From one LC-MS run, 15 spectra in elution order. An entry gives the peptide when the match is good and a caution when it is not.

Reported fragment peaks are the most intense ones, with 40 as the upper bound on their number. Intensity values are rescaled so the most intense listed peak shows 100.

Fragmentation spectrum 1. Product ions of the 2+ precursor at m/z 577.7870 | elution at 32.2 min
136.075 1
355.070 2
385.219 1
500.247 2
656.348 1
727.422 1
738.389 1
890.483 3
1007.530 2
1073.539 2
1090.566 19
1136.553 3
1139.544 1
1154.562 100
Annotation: b3+ at 385.22, b4+ at 500.25, b5+ at 656.35, b6-NH3+ at 738.39, prec+ at 1154.56, Imm-Y at 136.08
Rank 1: RLDDRVYAM[Oxidation] (confidence 0.90)

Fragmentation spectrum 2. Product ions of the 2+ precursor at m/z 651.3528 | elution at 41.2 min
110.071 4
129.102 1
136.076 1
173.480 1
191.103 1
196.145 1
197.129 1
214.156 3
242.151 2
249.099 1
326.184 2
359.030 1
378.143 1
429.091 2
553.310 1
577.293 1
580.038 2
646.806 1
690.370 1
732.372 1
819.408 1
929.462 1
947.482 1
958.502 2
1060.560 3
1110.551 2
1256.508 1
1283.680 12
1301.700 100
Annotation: y3+ at 326.18, y5+ at 553.31, y6+ at 690.37, y7+ at 819.41, y8+ at 947.48, y9+ at 1060.56, b2+ at 242.15, y8-H2O+ at 929.46, b6-NH3+ at 732.37, b8-H2O+ at 958.50, b10-NH3++ at 577.29, a2+ at 214.16, prec+ at 1301.70, Imm-H at 110.07
Rank 1: QLIQEHVQHGL (confidence 0.90)

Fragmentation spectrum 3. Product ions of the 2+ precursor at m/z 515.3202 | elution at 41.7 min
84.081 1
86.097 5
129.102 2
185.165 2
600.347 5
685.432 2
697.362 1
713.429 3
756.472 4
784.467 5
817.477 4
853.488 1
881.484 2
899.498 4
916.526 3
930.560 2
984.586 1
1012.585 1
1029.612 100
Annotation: y7+ at 817.48, y8+ at 930.56, y6-H2O+ at 685.43, a2+ at 185.17, Imm-K-NH3 at 84.08, Imm-L/I at 86.10
Rank 1: VLNDISKKL (confidence 0.90)

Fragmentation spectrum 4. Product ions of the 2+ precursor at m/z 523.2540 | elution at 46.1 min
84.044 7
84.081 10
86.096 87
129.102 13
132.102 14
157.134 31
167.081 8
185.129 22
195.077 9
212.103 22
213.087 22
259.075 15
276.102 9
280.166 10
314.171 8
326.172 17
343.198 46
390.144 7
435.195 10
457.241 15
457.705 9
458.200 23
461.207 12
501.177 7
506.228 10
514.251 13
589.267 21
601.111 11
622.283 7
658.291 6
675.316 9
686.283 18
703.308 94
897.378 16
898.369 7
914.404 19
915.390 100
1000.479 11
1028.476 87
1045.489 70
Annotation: y1+ at 132.10, y3+ at 343.20, y4+ at 457.24, b2+ at 185.13, b3+ at 314.17, b4+ at 461.21, b5+ at 589.27, b6+ at 703.31, b8+ at 914.40, y3-NH3+ at 326.17, b6-NH3+ at 686.28, b8-NH3+ at 897.38, a2+ at 157.13, a6+ at 675.32, prec-H2O++ at 514.25, NP internal at 212.10, M[Oxidation]Q internal at 276.10, M[Oxidation]QN internal at 390.14, Imm-E-H2O at 84.04, Imm-L/I at 86.10
Rank 1: ALEM[Oxidation]QNPNL (confidence 0.99)

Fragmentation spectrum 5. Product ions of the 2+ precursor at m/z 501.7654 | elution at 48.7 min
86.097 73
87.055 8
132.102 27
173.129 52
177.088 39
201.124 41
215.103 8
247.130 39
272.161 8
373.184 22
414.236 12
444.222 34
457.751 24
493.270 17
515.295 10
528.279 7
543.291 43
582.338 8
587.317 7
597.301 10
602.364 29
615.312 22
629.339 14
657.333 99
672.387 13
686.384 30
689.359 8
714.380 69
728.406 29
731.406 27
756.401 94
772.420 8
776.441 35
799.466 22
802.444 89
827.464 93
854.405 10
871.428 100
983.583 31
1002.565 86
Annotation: y1+ at 132.10, y2+ at 247.13, b3+ at 373.18, b4+ at 444.22, b5+ at 543.29, b6+ at 657.33, b7+ at 756.40, b8+ at 871.43, b8-NH3+ at 854.41, a5+ at 515.30, a6+ at 629.34, a7+ at 728.41, Imm-L/I at 86.10, Imm-N at 87.06
Rank 1: RTDAVNVDL (confidence 0.99)

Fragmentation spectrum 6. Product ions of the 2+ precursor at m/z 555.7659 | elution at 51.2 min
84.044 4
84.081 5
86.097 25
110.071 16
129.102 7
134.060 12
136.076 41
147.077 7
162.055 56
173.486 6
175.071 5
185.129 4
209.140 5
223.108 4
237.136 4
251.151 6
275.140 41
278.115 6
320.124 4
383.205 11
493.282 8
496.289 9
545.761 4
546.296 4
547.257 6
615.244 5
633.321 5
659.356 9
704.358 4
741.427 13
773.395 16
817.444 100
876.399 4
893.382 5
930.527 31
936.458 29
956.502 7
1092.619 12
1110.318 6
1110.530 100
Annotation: y2+ at 147.08, y4+ at 383.21, y5+ at 496.29, y6+ at 659.36, y7+ at 773.40, y8+ at 936.46, b2+ at 175.07, b5+ at 615.24, b3-H2O+ at 320.12, prec-NH3++ at 547.26, prec+ at 1110.53, Imm-L/I at 86.10, Imm-H at 110.07, Imm-Y at 136.08
Rank 1: SSYNYIHVGA (confidence 0.99)

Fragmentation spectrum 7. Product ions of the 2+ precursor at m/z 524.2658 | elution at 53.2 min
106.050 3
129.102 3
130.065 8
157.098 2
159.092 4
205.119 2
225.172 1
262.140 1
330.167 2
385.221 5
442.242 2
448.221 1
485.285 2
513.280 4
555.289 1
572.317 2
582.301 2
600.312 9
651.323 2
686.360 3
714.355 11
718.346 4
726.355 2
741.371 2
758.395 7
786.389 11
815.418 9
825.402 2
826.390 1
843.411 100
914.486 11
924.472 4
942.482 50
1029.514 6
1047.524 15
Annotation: y1+ at 106.05, y2+ at 205.12, y3+ at 262.14, y4+ at 448.22, b3+ at 385.22, b4+ at 442.24, b5+ at 513.28, b6+ at 600.31, b7+ at 786.39, b8+ at 843.41, b9+ at 942.48, b6-H2O+ at 582.30, b8-H2O+ at 825.40, b8-NH3+ at 826.39, b9-H2O+ at 924.47, a5+ at 485.29, a6+ at 572.32, a7+ at 758.40, a8+ at 815.42, a9+ at 914.49, prec+ at 1047.52, GV-CO internal at 129.10, GV internal at 157.10, Imm-W at 159.09
Rank 1: RLDGASWGVS (confidence 0.99)

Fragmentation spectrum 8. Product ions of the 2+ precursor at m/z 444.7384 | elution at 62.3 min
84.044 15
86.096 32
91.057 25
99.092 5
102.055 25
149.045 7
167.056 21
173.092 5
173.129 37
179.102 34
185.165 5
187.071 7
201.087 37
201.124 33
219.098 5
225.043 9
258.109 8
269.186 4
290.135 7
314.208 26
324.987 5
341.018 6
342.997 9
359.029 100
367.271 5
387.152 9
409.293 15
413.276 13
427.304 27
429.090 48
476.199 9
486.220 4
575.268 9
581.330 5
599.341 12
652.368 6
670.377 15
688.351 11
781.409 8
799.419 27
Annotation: y2+ at 219.10, y5+ at 575.27, y6+ at 688.35, b2+ at 201.12, b3+ at 314.21, b6+ at 670.38, b7+ at 799.42, y2-H2O+ at 201.09, b6-H2O+ at 652.37, b7-H2O+ at 781.41, a2+ at 173.13, LNEE internal at 486.22, Imm-E-H2O at 84.04, Imm-L/I at 86.10, Imm-E at 102.06
Rank 1: SLLLNEEA (confidence 0.60) or TVLGAEVEA (confidence 0.05)
The fragments do not clearly separate these candidates.

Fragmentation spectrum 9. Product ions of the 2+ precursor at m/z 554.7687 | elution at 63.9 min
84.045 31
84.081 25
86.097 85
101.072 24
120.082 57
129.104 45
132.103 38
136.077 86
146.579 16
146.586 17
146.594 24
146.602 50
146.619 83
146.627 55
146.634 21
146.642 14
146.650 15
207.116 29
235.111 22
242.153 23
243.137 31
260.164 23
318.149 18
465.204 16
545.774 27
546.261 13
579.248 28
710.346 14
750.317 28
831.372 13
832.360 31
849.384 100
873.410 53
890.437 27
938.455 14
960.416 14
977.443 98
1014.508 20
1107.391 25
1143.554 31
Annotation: y1+ at 132.10, y2+ at 260.16, b4+ at 465.20, b5+ at 579.25, b7+ at 750.32, b8+ at 849.38, b9+ at 977.44, y2-H2O+ at 242.15, y2-NH3+ at 243.14, b3-H2O+ at 318.15, b8-H2O+ at 831.37, b8-NH3+ at 832.36, b9-NH3+ at 960.42, prec-H2O++ at 545.77, prec-NH3++ at 546.26, Imm-E-H2O at 84.05, Imm-L/I at 86.10, Imm-Q at 101.07, Imm-F at 120.08
Rank 1: STFENGNVQL (confidence 0.99)

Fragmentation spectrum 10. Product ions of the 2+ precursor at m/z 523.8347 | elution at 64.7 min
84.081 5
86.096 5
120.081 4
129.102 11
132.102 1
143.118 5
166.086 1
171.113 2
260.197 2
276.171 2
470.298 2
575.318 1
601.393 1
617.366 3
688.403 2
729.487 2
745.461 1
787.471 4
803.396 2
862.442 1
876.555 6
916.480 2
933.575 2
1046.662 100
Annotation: y1+ at 132.10, y2+ at 260.20, y5+ at 601.39, y6+ at 729.49, y7+ at 876.56, b2+ at 171.11, b5+ at 575.32, b6+ at 688.40, b7+ at 787.47, a2+ at 143.12, prec+ at 1046.66, KELV internal at 470.30, Imm-K-NH3 at 84.08, Imm-L/I at 86.10, Imm-F at 120.08
Rank 1: AVFKELVKL (confidence 0.99)

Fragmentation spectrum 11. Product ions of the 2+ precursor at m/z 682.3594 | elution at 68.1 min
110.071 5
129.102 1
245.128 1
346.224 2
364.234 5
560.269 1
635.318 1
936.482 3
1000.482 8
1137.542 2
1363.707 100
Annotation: y8+ at 1000.48, y9+ at 1137.54, b3+ at 364.23, y8-CH4SO+ at 936.48, y9-H2O++ at 560.27, b3-H2O+ at 346.22, prec+ at 1363.71, Imm-H at 110.07
Rank 1: LLHPFFKDM[Oxidation]SL (confidence 0.60)

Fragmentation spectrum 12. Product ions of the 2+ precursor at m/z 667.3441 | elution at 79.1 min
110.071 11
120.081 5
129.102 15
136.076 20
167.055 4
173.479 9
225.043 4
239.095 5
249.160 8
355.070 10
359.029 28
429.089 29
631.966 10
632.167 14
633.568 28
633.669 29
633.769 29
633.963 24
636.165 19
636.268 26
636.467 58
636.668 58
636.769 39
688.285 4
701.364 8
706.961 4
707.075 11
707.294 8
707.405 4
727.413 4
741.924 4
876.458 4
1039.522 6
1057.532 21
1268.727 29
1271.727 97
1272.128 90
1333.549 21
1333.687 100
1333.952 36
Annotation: y5+ at 701.36, y8+ at 1057.53, b7+ at 876.46, b8+ at 1039.52, a2+ at 249.16, prec+ at 1333.69, Imm-Y at 136.08
Rank 1: YLDQISRYYI (confidence 0.90)

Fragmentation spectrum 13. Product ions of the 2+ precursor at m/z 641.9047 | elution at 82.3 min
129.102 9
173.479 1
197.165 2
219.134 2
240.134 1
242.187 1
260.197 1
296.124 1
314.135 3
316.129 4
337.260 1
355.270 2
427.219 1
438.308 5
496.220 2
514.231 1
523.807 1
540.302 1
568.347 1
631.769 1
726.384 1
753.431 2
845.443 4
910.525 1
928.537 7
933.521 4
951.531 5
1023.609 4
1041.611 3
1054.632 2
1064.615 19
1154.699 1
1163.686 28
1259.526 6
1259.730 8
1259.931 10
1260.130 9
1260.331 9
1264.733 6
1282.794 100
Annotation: y2+ at 260.20, y8+ at 928.54, y9+ at 1041.61, y10+ at 1154.70, b2+ at 242.19, b3+ at 355.27, b9+ at 1023.61, y8-H2O+ at 910.53, b3-H2O+ at 337.26, prec+ at 1282.79
Rank 1: KLLPDTILEKL (confidence 0.90)

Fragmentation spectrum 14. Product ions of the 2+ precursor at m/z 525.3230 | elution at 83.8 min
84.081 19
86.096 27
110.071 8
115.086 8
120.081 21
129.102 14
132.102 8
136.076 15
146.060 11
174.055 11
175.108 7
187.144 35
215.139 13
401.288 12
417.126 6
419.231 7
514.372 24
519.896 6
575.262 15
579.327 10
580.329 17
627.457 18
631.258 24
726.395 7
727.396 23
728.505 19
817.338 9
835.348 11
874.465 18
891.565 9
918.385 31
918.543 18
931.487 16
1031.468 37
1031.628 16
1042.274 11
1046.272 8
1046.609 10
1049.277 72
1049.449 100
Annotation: y1+ at 132.10, y3+ at 401.29, y4+ at 514.37, y5+ at 627.46, y6+ at 728.51, y7+ at 891.57, b8+ at 918.54, Imm-L/I at 86.10, Imm-Y at 136.08
Rank 1: GTYTLIIRL (confidence 0.99)

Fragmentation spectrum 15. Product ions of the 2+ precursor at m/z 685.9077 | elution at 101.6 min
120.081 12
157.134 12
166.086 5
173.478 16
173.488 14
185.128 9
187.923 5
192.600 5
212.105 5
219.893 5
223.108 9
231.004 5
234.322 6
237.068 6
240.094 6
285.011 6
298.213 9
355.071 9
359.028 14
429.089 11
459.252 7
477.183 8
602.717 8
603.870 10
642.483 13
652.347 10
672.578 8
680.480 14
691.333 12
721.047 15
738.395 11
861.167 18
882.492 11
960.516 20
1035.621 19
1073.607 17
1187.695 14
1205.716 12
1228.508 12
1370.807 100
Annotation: y1+ at 166.09, y2+ at 223.11, y6+ at 691.33, y8+ at 960.52, y9+ at 1073.61, b2+ at 185.13, b3+ at 298.21, b6+ at 680.48, b9+ at 1035.62, b11+ at 1205.72, a2+ at 157.13, prec+ at 1370.81, Imm-F at 120.08
Rank 1: ALLILRPEELGF (confidence 0.99)

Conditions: Sample source (organism): Homo sapiens. The study characterises the HLA class I immunopeptidome of an Ewing sarcoma cell line expressing HLA-A*02:01 to find presented epitopes of the tumour-associated antigen LOXHD1. Cells were analysed before and after interferon gamma exposure, and the eluted peptides were fractionated into pools before LC-MS. Data were acquired on peptides that had not been treated with a protease. The instrument in this experiment was Orbitrap Fusion.